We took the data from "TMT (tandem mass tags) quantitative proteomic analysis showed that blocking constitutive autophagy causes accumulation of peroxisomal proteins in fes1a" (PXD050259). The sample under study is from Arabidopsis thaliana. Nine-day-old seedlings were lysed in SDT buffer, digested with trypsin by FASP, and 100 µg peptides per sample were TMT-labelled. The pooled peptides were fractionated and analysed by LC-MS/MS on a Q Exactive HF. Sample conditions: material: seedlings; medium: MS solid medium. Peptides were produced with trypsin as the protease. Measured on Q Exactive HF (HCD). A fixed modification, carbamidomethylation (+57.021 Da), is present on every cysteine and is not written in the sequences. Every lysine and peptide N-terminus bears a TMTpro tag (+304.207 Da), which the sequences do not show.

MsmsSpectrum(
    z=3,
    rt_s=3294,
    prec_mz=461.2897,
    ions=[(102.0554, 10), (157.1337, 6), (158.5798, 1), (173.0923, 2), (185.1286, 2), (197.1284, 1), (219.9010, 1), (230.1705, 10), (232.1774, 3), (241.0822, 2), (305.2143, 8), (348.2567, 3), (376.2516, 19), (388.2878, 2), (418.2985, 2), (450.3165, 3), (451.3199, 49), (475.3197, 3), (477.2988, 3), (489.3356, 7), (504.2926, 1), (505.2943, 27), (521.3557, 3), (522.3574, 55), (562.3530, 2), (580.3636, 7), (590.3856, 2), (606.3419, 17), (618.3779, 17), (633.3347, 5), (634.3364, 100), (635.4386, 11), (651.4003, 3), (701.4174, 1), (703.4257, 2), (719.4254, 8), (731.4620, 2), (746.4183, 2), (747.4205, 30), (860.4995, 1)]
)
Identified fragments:
451.3199,y1+
522.3574,y2+
635.4386,y3+
376.2516,b1+
505.2943,b2+
634.3364,b3+
747.4205,b4+
860.4995,b5+
348.2567,a1+
477.2988,a2+
606.3419,a3+
719.4254,a4+
157.1337,internal LA-CO
185.1286,internal LA
102.0554,immonium E
305.2143,tag ion
Potential peptides:
#1 AEEILAK [99%]
Modifications: only the fixed ones
Elemental formula: C50[13C]14H110N10[15N]4O18
Precursor error: -0.1 ppm
Order taken from the database: none